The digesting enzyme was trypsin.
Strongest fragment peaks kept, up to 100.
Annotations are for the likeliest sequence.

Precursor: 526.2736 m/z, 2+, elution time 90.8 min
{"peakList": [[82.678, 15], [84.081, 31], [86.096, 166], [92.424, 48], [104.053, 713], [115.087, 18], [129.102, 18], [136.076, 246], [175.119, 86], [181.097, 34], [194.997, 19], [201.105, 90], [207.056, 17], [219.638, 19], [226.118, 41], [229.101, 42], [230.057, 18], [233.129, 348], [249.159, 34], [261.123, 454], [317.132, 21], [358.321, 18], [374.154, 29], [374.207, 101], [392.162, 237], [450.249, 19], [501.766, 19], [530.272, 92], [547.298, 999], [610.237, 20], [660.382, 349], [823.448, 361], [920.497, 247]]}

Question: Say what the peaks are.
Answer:
175.119  y_1
450.249  y_3
547.298  y_4
660.382  y_5
823.448  y_6
920.497  y_7
229.101  b_2
392.162  b_3
530.272  y_4-NH3
374.154  b_3-H2O
201.105  a_2
226.118  internal PQ
233.129  internal PY-CO
261.123  internal PY
374.207  internal PYL
86.096  immonium L/I
104.053  immonium M
136.076  immonium Y

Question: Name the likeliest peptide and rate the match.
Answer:
  MPYLPQFR, firm, 99%

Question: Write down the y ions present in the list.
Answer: y1, y3, y4, y5, y6 and y7.